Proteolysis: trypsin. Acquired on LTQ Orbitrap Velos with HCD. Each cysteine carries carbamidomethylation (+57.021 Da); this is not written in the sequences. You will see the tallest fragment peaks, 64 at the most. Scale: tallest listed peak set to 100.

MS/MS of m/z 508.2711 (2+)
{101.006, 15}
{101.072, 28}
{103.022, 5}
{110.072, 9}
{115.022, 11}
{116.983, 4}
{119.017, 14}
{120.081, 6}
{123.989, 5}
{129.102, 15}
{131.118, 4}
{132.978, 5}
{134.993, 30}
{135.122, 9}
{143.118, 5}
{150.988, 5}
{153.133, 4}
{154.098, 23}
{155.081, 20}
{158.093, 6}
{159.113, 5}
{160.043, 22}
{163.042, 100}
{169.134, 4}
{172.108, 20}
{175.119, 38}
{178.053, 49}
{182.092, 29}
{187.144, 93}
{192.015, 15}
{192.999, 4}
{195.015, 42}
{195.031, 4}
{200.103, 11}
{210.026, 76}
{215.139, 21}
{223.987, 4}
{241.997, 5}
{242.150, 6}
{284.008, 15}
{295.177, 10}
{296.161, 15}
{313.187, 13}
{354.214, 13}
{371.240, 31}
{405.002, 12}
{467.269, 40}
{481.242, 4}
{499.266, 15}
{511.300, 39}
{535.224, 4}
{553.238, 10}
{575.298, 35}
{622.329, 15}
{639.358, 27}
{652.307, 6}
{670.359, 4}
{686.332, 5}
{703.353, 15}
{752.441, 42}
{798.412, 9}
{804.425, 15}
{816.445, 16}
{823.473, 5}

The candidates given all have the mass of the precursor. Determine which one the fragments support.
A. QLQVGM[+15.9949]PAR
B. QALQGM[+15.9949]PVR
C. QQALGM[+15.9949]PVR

B fits best. Matching the b and y ions to the spectrum gives 2 for A, 7 for B and 3 for C.

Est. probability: 99%
Peak identities:
101.07 a1
158.09 y1-NH3
172.11 a2
175.12 y1
182.09 b2-H2O
200.10 b2
295.18 b3-H2O
296.16 b3-NH3
313.19 b3
354.21 y3-NH3
371.24 y3
481.24 b5-NH3
499.27 prec-H2O^2
511.30 y5-CH4SO
575.30 y5
639.36 y6-CH4SO
686.33 y6-NH3
703.35 y6
752.44 y7-CH4SO
816.45 y7